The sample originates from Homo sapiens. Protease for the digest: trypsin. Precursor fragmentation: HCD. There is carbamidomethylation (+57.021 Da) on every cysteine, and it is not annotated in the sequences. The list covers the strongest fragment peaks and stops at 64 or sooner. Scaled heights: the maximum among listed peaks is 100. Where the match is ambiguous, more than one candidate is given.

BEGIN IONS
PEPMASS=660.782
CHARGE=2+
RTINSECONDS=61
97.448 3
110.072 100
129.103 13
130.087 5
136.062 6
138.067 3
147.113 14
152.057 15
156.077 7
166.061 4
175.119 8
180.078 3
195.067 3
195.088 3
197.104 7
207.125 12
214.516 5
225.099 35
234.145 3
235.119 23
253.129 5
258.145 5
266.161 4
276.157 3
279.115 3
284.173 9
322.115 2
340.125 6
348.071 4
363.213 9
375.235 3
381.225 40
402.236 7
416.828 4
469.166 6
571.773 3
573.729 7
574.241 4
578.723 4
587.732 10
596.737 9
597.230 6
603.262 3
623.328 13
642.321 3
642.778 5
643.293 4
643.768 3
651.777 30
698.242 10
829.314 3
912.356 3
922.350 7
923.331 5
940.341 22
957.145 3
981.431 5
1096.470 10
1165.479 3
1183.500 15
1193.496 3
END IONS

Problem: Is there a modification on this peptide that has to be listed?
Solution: No.

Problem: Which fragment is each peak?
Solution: y1 at 147.113, y2 at 284.173, y3 at 381.225, y6 at 623.328, y10 at 1096.470, y11 at 1183.500, b2 at 225.099, b3 at 340.125, b4 at 469.166, b6 at 698.242, b9 at 940.341, b11²⁺ at 587.732, y1-H2O at 129.103, y1-NH3 at 130.087, y2-H2O at 266.161, y3-H2O at 363.213, b3-H2O at 322.115, b11-H2O²⁺ at 578.723, a2 at 197.104, parent-H2O²⁺ at 651.777, internal PH-CO at 207.125, internal PH at 235.119, immonium H at 110.072

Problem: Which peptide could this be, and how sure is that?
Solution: HSDENDGGQPHK
Confidence: 99%

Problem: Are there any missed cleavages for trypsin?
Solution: None.

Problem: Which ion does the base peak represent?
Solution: m/z 110.072 is identified as immonium H, representing the immonium ion of histidine.

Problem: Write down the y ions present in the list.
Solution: y1, y2, y3, y6, y10 and y11.